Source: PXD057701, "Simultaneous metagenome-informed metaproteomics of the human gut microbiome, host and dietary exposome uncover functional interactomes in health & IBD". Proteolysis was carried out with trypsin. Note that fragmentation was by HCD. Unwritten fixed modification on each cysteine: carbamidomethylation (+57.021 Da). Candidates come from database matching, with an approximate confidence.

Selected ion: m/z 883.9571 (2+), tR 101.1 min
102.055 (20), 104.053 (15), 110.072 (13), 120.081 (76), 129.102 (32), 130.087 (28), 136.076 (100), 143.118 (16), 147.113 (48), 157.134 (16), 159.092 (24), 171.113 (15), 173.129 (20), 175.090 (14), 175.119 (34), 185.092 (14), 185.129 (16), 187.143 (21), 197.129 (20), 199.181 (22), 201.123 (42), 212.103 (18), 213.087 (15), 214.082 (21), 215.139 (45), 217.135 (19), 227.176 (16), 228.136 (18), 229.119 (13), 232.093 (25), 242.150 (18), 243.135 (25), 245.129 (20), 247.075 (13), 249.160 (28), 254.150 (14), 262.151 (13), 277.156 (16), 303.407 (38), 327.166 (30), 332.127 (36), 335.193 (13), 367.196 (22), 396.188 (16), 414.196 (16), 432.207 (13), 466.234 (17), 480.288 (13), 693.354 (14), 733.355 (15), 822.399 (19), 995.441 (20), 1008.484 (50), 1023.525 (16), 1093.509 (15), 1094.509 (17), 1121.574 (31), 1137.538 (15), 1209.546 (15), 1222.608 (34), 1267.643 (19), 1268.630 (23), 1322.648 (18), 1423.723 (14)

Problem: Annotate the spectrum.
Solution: 147.113 = y1 +K; 335.193 = y3 +ST; 466.234 = y4 +M; 693.354 = y6 +NL; 822.399 = y7 +E; 1008.484 = y8 +W; 1121.574 = y9 +L; 1222.608 = y10 +T; 232.093 = b3 +SGS; 432.207 = b5 +LS; 129.102 = y1-H2O; 130.087 = y1-NH3; 214.082 = b3-H2O; 327.166 = b4-H2O; 414.196 = b5-H2O; 102.055 = immonium E; 104.053 = immonium M; 159.092 = immonium W

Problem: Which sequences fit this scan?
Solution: SGSLSLTLWENLMSTK
Chance of being right: 99%

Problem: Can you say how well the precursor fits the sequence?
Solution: The computed m/z is 883.9533; the error is therefore +4.3 ppm.

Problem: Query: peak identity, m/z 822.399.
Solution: Ion: y7. m/z: 822.399. Corresponds to the last 7 residues (ENLMSTK), charge 1+.

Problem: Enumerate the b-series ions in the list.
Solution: b3 and b5.

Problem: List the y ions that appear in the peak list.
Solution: y1, y3, y4, y6, y7, y8, y9 and y10.